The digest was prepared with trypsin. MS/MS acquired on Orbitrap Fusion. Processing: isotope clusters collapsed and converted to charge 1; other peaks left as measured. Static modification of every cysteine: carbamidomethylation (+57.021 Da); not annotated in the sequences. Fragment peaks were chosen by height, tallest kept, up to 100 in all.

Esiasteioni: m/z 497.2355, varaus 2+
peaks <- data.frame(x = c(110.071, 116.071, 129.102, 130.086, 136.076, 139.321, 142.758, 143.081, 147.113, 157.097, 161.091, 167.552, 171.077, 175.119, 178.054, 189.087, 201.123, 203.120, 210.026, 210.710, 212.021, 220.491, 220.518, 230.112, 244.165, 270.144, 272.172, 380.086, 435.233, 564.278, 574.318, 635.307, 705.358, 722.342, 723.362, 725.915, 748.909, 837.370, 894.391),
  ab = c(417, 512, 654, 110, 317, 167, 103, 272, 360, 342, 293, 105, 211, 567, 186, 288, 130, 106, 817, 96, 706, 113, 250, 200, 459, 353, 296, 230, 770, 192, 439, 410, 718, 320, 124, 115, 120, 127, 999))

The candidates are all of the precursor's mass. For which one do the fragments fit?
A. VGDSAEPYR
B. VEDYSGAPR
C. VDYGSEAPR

(A)
Tally of matched b and y ions: 8 for A, 3 for B and 3 for C.

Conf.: almost certain, 99%
Identified fragments: 129.102 (a2) | 136.076 (imm(Y)) | 157.097 (b2) | 175.119 (y1) | 435.233 (y3) | 564.278 (y4) | 635.307 (y5) | 722.342 (y6) | 837.370 (y7) | 894.391 (y8)